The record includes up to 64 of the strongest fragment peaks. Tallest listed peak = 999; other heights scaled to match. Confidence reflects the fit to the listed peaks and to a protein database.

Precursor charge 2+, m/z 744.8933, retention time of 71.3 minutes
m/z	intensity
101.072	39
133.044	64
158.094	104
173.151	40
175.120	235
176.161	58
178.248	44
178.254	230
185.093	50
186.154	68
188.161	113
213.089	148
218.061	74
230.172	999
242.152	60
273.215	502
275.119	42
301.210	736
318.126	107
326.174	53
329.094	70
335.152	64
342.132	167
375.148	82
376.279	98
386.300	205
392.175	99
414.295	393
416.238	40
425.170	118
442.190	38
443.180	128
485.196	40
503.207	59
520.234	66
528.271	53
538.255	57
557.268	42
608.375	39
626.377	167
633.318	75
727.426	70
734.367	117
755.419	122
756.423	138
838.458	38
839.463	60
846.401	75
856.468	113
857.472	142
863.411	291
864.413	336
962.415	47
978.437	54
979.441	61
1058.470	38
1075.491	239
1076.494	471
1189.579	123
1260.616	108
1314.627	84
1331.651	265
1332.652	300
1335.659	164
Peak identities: y1 175.120 | y2 335.152 | y3 392.175 | y4 520.234 | y5 633.318 | y6 734.367 | y7 863.411 | y8 978.437 | y9 1075.491 | y9^2 538.255 | b1 301.210 | b2 414.295 | b4 626.377 | b5 755.419 | b6 856.468 | y1-NH3 158.094 | y2-NH3 318.126 | y3-NH3 375.148 | y4-NH3 503.207 | y9-NH3 1058.470 | b6-H2O 838.458 | a1 273.215 | a2 386.300 | a5 727.426 | internal PD-CO 185.093 | internal PD 213.089 | internal GC[Carbamidomethyl] 218.061 | internal LQ 242.152 | internal LPD 326.174 | internal PDE 342.132 | internal PDET 443.180 | imm Q 101.072 | imm C(cam) 133.044 | whole tag 230.172 | y8+i 979.441
Hits:
  [TMT6plex]-ALPDETLQGC[Carbamidomethyl]R | 0.99
Elemental formula: C59[13C]4H106N17[15N]O21S
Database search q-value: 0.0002
Protein match: 3-isopropylmalate dehydrogenase (leuB, Q24XT2)
Residues: 53-63
Organism: Desulfitobacterium hafniense
Stretches of unproven order: none

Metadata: The sample is from Desulfitobacterium hafniense DCB-2. Experimental condition: strain: DCB-2; material: cells; extract: OFF-Gel peptide fraction; fraction: 01. Digestion was done with trypsin. The measurements used Orbitrap Fusion Lumos as the mass spectrometer and HCD for fragmentation.